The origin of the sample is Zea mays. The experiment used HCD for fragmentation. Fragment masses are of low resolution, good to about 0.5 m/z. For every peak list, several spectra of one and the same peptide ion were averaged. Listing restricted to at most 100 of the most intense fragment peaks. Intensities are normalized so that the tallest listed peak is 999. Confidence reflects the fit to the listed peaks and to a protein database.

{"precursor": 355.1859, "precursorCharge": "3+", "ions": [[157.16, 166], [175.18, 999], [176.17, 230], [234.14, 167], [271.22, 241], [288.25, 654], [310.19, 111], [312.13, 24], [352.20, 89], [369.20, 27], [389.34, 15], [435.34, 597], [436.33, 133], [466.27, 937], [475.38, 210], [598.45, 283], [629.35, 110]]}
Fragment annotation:
ion	m/z
y1+ +R	175.18
y2+ +L	288.25
y3+ +F	435.34
y4+ +Y	598.45
b4+	466.27
b5+ +Y	629.35
y1-H2O+	157.16
y2-NH3+	271.22
y3+ isotope	436.33
Proposed peptides: {"RHGDYFLR": "99%"}
Mods: none
Order not fixed by the main ion series: R1-D4